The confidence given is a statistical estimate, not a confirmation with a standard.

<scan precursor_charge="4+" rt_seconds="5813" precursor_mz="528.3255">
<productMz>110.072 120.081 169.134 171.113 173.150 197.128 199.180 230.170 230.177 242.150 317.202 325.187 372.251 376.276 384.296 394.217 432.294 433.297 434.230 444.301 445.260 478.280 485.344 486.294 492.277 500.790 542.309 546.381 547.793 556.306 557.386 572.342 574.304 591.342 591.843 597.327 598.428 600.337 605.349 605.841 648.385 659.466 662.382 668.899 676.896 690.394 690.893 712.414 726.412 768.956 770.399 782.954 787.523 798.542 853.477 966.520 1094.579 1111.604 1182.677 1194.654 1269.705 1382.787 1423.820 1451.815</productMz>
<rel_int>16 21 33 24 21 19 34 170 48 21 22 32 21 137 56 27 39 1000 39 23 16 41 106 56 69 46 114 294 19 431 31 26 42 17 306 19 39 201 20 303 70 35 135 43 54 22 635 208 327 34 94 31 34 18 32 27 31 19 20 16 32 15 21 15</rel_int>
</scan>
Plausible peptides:
1. [TMT6plex]-SQEGRPVQVIGALIGK[TMT6plex]	high, 99%
Chemical formula: C88[13C]8H166N24[15N]2O26 | Intensity explained: 69% | Cleavages seen: 13 of 15 | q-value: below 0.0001 | Protein: COP9 signalosome complex subunit 6 (COPS6, Q7L5N1) | Protein positions: 60-75 | Protein's organism: Homo sapiens | Observed mass: 2109.273 Da | Order taken from the database: G4-R5, P6-V7
Labelled peaks: [(376.276, "y1+"), (433.297, "y2+"), (546.381, "y3+"), (659.466, "y4+"), (787.523, "y6+"), (317.202, "b1+"), (445.260, "b2+"), (574.304, "b3+"), (394.217, "b5++"), (492.277, "b7++"), (1111.604, "b8+"), (556.306, "b8++"), (605.841, "b9++"), (662.382, "b10++"), (690.893, "b11++"), (1451.815, "b12+"), (726.412, "b12++"), (782.954, "b13++"), (770.399, "b5-NH3+"), (434.230, "b6-NH3++"), (966.520, "b7-NH3+"), (1094.579, "b8-NH3+"), (547.793, "b8-NH3++"), (597.327, "b9-NH3++"), (1423.820, "a12+"), (169.134, "int PV-CO"), (171.113, "int IG"), (197.128, "int PV"), (242.150, "int IGA"), (325.187, "int PVQ"), (230.170, "intact tag")]

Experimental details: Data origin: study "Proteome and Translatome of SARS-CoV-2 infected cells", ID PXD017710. organism=Homo sapiens. Human cells were infected with SARS-CoV-2 and their proteome and translatome were profiled at 2, 6, 10 and 24 hours after infection. Samples were multiplexed with TMT labelling, with a bridge channel of control sample, and the pooled multiplex was fractionated by high-pH reversed-phase chromatography. The proteins had been digested by trypsin. Spectra were recorded on Q Exactive HF using HCD fragmentation.